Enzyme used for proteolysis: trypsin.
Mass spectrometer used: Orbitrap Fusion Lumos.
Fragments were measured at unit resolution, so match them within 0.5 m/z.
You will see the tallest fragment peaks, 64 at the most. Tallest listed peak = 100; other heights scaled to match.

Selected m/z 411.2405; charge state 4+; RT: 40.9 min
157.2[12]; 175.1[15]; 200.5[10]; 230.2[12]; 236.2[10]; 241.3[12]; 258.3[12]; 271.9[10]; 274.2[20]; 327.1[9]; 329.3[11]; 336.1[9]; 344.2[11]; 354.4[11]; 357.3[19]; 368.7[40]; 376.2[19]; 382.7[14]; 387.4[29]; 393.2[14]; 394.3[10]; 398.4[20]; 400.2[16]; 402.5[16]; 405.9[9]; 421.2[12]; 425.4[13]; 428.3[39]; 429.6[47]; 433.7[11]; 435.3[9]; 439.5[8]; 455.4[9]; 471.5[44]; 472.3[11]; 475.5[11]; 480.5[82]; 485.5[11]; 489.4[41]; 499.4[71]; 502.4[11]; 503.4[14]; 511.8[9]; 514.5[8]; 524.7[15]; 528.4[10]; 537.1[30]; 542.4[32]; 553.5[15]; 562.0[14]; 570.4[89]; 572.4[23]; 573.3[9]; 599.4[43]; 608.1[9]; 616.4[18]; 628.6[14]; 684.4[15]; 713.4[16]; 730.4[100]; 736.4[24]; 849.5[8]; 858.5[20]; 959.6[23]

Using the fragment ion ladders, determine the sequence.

The precursor at m/z 411.2405, charge 4+, has a neutral mass of 1640.933 Da.

y series, read from the C-terminus, beginning at water plus a proton (19.018):
y1 175.1: +156.1 = R
y2 274.2: +99.1 = V
y3 387.4: +113.2 = L/I
y4 502.4: +115.0 = D
y5 616.4: +114.0 = N
y6 730.4: +114.0 = N
y7 858.5: +128.1 = K/Q
y8 959.6: +101.1 = T
End of the y ladder to MH+: 682.3 = a gap of unknown composition

Starting from a proton (1.007), the b series reads from the N-terminus:
b2 258.3: +257.3 = a mass that would fit A + W, or C(+57.02) + P, or E + K/Q, or R + T
b3 357.3: +99.0 = V
b4 428.3: +71.0 = A
b5 499.4: +71.1 = A
b6 570.4: +71.0 = A

Given the precursor mass, the b ion at 570.4 and the y ion at 959.6 break bonds that are 112.9 apart: L/I

What the steps support is [gap 257.3]VAAALT(K/Q)NNDLVR; they leave the rest open. L is written for L/I.

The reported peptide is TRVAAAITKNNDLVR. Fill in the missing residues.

Gap 257.3 -> TR (257.149)
Total: 1640.932 Da calculated, 1640.933 Da from the precursor.

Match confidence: confident, 99%
Peak labels:
mz,ion
157.2,y1-H2O
175.1,y1
230.2,a2
258.3,b2
274.2,y2
329.3,a3
357.3,b3
387.4,y3
393.2,b8²⁺
428.3,b4
429.6,y12³⁺ or y7²⁺
480.5,y8²⁺
499.4,b5
502.4,y4
537.1,y9²⁺
542.4,a6
562.0,b11-H2O²⁺
570.4,b6
572.4,y10²⁺
608.1,y11²⁺
616.4,y5
628.6,b12²⁺
713.4,y6-NH3
730.4,y6
858.5,y7
959.6,y8